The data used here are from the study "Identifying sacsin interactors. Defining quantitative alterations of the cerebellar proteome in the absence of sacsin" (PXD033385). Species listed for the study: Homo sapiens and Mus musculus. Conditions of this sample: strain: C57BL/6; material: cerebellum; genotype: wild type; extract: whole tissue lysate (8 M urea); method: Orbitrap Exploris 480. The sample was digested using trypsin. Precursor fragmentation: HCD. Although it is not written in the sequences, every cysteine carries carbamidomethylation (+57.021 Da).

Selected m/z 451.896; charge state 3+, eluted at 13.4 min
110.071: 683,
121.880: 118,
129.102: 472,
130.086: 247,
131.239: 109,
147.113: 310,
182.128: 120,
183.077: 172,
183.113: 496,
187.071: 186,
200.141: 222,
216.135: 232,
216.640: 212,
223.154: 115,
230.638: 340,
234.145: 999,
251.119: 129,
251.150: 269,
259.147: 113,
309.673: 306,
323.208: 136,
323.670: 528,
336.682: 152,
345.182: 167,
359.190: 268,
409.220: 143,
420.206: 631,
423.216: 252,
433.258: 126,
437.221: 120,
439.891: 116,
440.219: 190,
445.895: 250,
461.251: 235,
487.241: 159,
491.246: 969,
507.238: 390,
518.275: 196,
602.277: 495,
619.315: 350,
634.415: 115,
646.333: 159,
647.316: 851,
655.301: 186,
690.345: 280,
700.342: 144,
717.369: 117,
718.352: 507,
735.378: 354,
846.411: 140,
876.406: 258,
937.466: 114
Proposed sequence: QVLHGEAQAGESK (firm, 99%)
Formula: C56H92N18O21
Monoisotopic mass: 1352.6684 Da
Share of listed intensity explained: 76%
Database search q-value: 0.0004
Source protein: Adenylyltransferase and sulfurtransferase MOCS3 (Mocs3, A2BDX3)
Taxon: Mus musculus
Precursor neutral mass: 1352.666 Da
Matched peaks: y1 = 147.113, y2 = 234.145, y4 = 420.206, y5 = 491.246, y7 = 690.345, y9 = 876.406, y10 2+ = 507.238, b7 = 735.378, y1-H2O = 129.102, y1-NH3 = 130.086, y2-H2O = 216.135, y6-NH3 = 602.277, b3-H2O = 323.208, b4-NH3 = 461.251, b4-H2O 2+ = 230.638, b5-NH3 = 518.275, b5-H2O 2+ = 259.147, b6-H2O = 646.333, b6-NH3 = 647.316, b6-H2O 2+ = 323.670, b7-H2O = 717.369, b7-NH3 = 718.352, b7-H2O 2+ = 359.190, b8-NH3 = 846.411, b8-H2O 2+ = 423.216, b10-H2O 2+ = 487.241, a2 = 200.141, parent-H2O 3+ = 445.895, int(GE) = 187.071, int(LH-CO) = 223.154, int(LH) = 251.150, imm. H = 110.071